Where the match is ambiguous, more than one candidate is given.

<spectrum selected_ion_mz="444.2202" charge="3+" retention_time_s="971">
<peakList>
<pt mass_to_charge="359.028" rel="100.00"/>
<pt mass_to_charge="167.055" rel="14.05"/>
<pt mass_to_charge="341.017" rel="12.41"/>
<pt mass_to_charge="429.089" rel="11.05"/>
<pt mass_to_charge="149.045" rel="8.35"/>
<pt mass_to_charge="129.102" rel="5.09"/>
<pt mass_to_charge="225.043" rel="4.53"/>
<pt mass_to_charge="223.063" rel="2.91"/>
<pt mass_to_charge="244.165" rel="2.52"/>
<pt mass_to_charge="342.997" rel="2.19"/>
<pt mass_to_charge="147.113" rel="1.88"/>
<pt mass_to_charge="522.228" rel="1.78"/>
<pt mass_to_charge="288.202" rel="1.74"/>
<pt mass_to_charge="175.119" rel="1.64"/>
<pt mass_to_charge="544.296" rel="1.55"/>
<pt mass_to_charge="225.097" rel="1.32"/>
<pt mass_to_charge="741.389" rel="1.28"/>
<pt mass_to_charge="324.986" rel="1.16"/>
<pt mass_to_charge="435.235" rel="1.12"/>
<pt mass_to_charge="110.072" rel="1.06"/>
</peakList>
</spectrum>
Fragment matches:
m/z 175.12: y1
m/z 288.20: y2
m/z 522.23: b10²⁺
Ranking:
1. REDGAAGDRDLR (0.60)

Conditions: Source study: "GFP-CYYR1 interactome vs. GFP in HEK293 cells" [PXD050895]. Sampled organism(s): Homo sapiens. Experimental condition: strain: HEK293; material: cell lysate; extract: GFP-Trap affinity pull-down. Digestion protease: trypsin. Recorded with HCD fragmentation (instrument: Q Exactive HF-X).